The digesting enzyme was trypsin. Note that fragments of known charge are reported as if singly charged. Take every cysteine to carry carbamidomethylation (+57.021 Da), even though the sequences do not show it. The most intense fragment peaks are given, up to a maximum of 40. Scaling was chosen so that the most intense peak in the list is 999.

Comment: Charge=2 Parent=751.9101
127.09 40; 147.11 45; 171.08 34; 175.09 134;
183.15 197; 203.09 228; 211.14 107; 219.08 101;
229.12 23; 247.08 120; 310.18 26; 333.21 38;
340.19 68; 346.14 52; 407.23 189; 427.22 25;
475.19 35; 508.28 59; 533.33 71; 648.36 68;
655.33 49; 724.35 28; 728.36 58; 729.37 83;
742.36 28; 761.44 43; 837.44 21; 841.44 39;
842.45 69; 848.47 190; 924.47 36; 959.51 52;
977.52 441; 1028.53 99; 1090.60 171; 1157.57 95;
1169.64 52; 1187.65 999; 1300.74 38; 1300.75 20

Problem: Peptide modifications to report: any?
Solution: The answer is no.

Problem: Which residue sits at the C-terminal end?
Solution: K (lysine).

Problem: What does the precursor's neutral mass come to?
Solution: 1501.806 Da [(m/z − 1.00728) × 2].

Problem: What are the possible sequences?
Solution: AMIPIESLDSLSVK 0.99

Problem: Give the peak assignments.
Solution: 1187.65: y11 | 977.52: y9 | 203.09: b2 | 183.15: int(IP-CO) | 848.47: y8 | 1090.60: y10 | 175.09: a2 | 211.14: int(IP) | 533.33: y5 | 340.19: int(PIE) | 648.36: y6 | 1169.64: y11-H2O | 959.51: y9-H2O | 655.33: int(PIESLD) | 147.11: y1 | 761.44: y7 | 1300.74: y12 | 333.21: y3 | 427.22: int(PIES) | 229.12: int(LD)

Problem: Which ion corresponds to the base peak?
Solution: The ion y11 accounts for m/z 1187.65: the last 11 residues (PIESLDSLSVK), charge 1+.

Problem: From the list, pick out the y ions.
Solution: y1, y3, y5, y6, y7, y8, y9, y10, y11 and y12.

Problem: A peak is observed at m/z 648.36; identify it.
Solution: The m/z 648.36 peak is y6, meaning the last 6 residues (DSLSVK), charge 1+.

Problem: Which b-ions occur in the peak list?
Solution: b2.